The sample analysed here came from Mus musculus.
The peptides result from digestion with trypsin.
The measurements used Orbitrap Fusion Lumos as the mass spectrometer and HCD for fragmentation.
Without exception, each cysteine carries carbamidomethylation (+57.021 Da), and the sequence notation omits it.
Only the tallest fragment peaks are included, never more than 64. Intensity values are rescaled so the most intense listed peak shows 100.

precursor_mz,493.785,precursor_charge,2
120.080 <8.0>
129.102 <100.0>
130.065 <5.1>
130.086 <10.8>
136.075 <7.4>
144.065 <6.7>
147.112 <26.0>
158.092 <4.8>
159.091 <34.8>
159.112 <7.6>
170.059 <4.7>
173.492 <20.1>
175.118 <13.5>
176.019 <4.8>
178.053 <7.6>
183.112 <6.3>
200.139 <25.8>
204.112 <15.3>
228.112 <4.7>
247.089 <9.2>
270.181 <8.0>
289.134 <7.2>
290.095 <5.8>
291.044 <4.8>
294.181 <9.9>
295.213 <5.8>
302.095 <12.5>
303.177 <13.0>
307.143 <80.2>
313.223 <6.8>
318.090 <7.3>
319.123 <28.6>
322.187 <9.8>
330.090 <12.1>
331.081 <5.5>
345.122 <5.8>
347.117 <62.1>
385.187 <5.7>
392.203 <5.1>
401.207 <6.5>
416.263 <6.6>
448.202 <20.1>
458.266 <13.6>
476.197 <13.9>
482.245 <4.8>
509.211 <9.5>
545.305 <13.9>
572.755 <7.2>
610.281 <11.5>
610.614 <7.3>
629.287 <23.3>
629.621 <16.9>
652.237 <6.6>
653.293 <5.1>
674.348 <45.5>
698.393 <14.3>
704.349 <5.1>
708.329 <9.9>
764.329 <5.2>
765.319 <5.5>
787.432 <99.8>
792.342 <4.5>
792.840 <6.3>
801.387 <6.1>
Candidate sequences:
1) AKLEEQLR (prob. 0.85)
Mods: none
Elemental formula: C42H75N13O14
Monoisotopic mass: 985.5556 Da
Matched intensity: 25%
Fragment ions: 158.092 y1-NH3, 175.118 y1, 183.112 b2-NH3, 200.139 b2, 295.213 b3-H2O, 313.223 b3, 416.263 y3, 458.266 y7(2+), 545.305 y4, 674.348 y5, 787.432 y6